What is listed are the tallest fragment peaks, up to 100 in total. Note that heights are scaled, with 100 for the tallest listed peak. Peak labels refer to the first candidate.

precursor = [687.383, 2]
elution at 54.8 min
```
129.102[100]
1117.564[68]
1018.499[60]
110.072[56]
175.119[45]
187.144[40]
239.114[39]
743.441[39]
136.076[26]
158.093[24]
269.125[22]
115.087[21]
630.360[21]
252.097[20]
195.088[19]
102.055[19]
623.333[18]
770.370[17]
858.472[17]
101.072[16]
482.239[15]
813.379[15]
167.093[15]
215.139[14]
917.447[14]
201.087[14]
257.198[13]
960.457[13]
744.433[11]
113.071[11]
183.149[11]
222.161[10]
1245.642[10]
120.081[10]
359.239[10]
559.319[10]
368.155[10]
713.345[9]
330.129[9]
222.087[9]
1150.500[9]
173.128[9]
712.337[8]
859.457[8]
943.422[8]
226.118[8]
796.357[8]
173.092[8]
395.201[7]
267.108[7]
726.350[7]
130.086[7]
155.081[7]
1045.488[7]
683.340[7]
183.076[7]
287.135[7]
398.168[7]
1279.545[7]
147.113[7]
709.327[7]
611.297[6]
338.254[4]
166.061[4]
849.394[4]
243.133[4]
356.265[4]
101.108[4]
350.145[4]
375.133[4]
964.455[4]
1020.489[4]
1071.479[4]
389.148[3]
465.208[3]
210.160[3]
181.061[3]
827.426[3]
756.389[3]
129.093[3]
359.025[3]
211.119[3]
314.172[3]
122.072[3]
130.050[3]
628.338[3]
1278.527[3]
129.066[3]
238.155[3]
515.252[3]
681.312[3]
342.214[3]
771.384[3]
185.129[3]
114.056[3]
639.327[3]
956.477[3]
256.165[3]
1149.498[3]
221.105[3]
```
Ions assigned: 1117.564: y10, 1018.499: y9, 175.119: y1, 743.441: y7, 158.093: y1-NH3, 630.360: y6, 102.055: imm E, 623.333: y11²⁺, 858.472: y8, 257.198: b2, 359.239: y3, 559.319: y5, 338.254: b3-H2O, 356.265: b3, 101.108: a1, 375.133: int VC(+57.02)D, 389.148: int C(+57.02)DI, 314.172: int AEL, 342.214: y3-NH3, 256.165: int IAA
Rank 1: KKVC(+57.02)DIAAELAR (confidence 0.99)
Mods: carbamidomethylation on C4 | Elemental formula: C58H104N18O18S | Theoretical neutral mass: 1372.7497 Da | Share of listed intensity explained: 31% | Bonds covered: 9 of 11 | From protein: Importin-5 (IPO5, O00410) | Measured neutral mass: 1372.751 Da | Order not fixed by the main ion series: A8-E9, L10-A11

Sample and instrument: organism=Homo sapiens. Protein cleavage by trypsin. MS2 fragmentation method: HCD.